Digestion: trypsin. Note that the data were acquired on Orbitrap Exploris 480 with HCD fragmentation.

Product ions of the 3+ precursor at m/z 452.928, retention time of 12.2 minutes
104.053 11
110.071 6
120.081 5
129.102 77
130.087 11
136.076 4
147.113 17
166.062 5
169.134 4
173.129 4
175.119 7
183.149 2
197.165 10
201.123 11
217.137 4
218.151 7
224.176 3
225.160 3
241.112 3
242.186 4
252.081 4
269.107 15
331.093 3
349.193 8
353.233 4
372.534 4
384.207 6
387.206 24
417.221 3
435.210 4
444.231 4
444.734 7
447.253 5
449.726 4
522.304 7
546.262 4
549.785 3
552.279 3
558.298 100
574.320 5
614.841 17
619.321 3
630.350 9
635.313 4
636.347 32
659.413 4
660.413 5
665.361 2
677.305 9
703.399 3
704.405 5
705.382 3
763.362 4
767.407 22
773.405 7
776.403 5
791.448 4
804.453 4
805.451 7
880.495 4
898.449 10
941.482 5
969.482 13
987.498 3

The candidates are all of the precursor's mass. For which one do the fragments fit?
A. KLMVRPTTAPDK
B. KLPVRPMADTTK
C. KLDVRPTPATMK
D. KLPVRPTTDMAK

D
Totals of matched b and y ions: 4 for A, 5 for B, 4 for C and 7 for D.

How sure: near certain
Annotated peaks:
558.298: y10^2+
129.102: y1-18
147.113: y1
614.841: y11^2+
104.053: immonium M
130.087: y1-17
201.123: y2-17
349.193: y3
218.151: y2
447.253: parent-17^3+
242.186: b2
372.534: y10^3+
763.362: y7
353.233: PVR internal
224.176: b2-18
549.785: y10-17^2+
225.160: b2-17